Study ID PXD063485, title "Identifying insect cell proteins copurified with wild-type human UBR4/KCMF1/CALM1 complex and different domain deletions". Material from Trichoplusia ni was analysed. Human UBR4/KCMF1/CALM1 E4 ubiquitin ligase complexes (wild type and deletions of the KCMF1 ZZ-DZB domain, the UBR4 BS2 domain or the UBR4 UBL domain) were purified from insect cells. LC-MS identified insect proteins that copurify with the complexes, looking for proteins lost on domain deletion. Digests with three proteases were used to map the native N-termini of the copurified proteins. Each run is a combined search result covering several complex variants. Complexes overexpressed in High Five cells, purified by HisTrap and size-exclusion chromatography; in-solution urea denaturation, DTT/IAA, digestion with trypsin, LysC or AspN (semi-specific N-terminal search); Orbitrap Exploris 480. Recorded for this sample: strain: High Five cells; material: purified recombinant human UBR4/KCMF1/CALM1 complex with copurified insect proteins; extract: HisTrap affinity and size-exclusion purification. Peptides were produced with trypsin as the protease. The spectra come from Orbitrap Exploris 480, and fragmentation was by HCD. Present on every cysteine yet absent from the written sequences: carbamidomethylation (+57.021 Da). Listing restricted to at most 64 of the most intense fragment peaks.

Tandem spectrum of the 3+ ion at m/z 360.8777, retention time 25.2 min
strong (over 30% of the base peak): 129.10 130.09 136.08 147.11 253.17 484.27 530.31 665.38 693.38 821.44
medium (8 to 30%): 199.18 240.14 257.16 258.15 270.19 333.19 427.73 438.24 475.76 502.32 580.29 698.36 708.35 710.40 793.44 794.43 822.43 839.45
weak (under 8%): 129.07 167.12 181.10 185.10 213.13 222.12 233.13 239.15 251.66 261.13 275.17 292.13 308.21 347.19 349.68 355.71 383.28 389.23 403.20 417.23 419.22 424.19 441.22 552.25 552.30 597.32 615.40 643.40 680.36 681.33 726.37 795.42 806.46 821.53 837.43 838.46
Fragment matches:
- 147.11: y1 +K
- 275.17: y2 +Q
- 438.24: y3 +Y
- 698.36: y5 +PY
- 349.68: y5(2+)
- 427.73: y6(2+) +R
- 484.27: y7(2+) +I
- 383.28: b3 +IIR
- 643.40: b5 +PY
- 806.46: b6 +Y
- 129.10: y1-H2O
- 130.09: y1-NH3
- 257.16: y2-H2O
- 258.15: y2-NH3
- 681.33: y5-NH3
- 837.43: y6-NH3
- 419.22: y6-NH3(2+)
- 475.76: y7-NH3(2+)
- 199.18: a2
- 615.40: a5
- 417.23: internal-RPY
- 424.19: internal-PYY
- 530.31: internal-IRPY
- 552.25: internal-PYYQ
- 580.29: internal-RPYY
- 136.08: immonium Y
Best candidate: IIRPYYQK (prob. 99%)
Monoisotopic mass: 1079.6128 Da | Mass error: -1.4 ppm | Matched intensity: 56% | Bond coverage: 6 of 7 | Protein match: Receptor expression-enhancing protein (LOC113496064, A0A7E5VRJ7) | Residues: 144-151 | Organism: Trichoplusia ni | Stretches of unproven order: P4-Y5